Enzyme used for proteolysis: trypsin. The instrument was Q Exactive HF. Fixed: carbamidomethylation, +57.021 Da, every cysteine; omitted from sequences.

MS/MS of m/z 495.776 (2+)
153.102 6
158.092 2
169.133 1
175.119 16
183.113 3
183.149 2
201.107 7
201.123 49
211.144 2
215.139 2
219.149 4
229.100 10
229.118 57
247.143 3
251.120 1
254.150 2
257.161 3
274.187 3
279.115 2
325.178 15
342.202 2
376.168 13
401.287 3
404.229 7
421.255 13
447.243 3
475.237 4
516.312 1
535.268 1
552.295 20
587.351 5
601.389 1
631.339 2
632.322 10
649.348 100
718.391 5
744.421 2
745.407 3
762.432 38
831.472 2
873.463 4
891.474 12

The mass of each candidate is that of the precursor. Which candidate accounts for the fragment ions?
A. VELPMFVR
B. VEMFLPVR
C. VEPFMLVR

Candidate A. Ion matches (b and y): 10 for A, 5 for B and 5 for C.

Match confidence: almost certain, 99%
Fragment ions: y1-NH3 = 158.09, y1 = 175.12, internal LP-CO = 183.15, internal PM-CO = 201.11, a2 = 201.12, internal LP = 211.14, internal FV-CO = 219.15, internal PM = 229.10, b2 = 229.12, internal FV = 247.14, internal MF-CO = 251.12, y2-NH3 = 257.16, y2 = 274.19, internal MF = 279.12, y5(2+) = 325.18, b3 = 342.20, internal PMF = 376.17, y3-NH3 = 404.23, y3 = 421.26, internal PMFV = 475.24, y4-NH3 = 535.27, y4 = 552.30, y5-NH3 = 632.32, y5 = 649.35, y6-NH3 = 745.41, y6 = 762.43, y7-H2O = 873.46, y7 = 891.47